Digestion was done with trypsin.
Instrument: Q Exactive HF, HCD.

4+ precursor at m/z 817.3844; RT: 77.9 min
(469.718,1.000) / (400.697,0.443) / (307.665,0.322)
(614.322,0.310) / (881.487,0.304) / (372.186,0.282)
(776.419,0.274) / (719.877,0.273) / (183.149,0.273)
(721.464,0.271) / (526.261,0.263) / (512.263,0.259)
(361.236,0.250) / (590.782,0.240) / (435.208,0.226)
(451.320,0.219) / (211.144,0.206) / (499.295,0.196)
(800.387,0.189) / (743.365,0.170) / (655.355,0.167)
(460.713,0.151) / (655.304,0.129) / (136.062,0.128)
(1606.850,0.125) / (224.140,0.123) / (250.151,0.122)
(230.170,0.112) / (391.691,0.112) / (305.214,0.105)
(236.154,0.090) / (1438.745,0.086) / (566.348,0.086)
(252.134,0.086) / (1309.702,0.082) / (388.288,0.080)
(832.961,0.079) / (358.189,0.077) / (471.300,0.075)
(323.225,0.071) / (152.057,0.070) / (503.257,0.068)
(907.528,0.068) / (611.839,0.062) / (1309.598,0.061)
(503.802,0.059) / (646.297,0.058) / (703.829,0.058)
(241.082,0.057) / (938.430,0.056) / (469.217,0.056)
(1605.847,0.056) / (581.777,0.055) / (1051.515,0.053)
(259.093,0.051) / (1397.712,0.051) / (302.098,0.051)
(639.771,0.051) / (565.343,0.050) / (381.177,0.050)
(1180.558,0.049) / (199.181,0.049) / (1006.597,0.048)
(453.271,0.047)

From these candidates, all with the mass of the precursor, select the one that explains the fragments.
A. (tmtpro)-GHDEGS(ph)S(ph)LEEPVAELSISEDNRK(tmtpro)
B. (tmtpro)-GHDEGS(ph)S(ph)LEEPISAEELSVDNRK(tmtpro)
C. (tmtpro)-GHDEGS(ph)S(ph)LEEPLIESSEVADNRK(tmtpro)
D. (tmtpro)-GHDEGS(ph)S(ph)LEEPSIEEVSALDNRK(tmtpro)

C, which is (tmtpro)-GHDEGS(ph)S(ph)LEEPLIESSEVADNRK(tmtpro).

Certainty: 0.99
Annotated peaks: 451.320: y1; 721.464: y3; 361.236: y3^2; 907.528: y5; 1006.597: y6; 503.802: y6^2; 611.839: y8^2; 1309.702: y9; 655.355: y9^2; 1438.745: y10; 719.877: y10^2; 776.419: y11^2; 832.961: y12^2; 881.487: y13^2; 499.295: b2; 250.151: b2^2; 614.322: b3; 307.665: b3^2; 743.365: b4; 372.186: b4^2; 800.387: b5; 400.697: b5^2; 391.691: b5-18^2; 435.208: b6-98^2; 639.771: b9-98^2; 471.300: a2; 183.149: internal-PL-28; 211.144: internal-PL; 241.082: internal-EE-18; 259.093: internal-EE; 302.098: internal-DEG; 453.271: internal-EPLI; 305.214: tag ion